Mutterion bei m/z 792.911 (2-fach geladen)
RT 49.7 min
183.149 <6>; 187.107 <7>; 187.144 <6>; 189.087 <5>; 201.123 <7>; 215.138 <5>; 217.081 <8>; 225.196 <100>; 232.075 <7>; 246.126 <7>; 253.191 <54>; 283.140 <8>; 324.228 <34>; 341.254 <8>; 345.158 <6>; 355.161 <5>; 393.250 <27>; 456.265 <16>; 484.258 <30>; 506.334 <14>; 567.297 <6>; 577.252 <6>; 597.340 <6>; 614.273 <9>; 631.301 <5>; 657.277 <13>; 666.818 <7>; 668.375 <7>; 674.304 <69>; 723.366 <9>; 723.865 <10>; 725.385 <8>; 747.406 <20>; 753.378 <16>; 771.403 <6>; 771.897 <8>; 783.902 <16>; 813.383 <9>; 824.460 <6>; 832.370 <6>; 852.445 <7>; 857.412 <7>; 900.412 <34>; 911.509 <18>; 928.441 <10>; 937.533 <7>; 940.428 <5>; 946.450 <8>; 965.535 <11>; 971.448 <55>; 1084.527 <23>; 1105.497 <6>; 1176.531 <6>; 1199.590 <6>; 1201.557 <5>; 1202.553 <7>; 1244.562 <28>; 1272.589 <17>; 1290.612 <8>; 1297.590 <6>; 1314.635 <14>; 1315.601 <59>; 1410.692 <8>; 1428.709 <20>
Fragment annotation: 225.196 a2, 674.304 y6, 1315.601 y12-NH3, 971.448 y9-NH3, 253.191 b2, 324.228 b3, 900.412 y8-NH3, 484.258 b4, 1244.562 y11-NH3, 1084.527 y10-NH3, 1428.709 y13-NH3, 911.509 b8, 783.902 p-H2O^2, 456.265 b8^2, 1314.635 y12-H2O, 657.277 y6-NH3, 723.865 y13^2 M+1, 723.366 y13^2, 813.383 y7-NH3, 1410.692 b13, 283.140 int. PGQ, 232.075 int. AC(cam), 666.818 y12^2, 668.375 b6, 577.252 y5, 345.158 int. LAC(cam), 597.340 b5, 631.301 y11^2
Top candidate: (+26)-LLAC(cam)IASRPGQC(cam)GR
Assignment confidence: fairly high, 90%
Matched intensity: 69% | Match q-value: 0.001 | From protein: Small ribosomal subunit protein eS8 (RPS8, P62241) | Protein's organism: Homo sapiens | Observed mass: 1583.807 Da

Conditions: Protease for the digest: trypsin. Mass spectrometer Q Exactive, fragmentation HCD.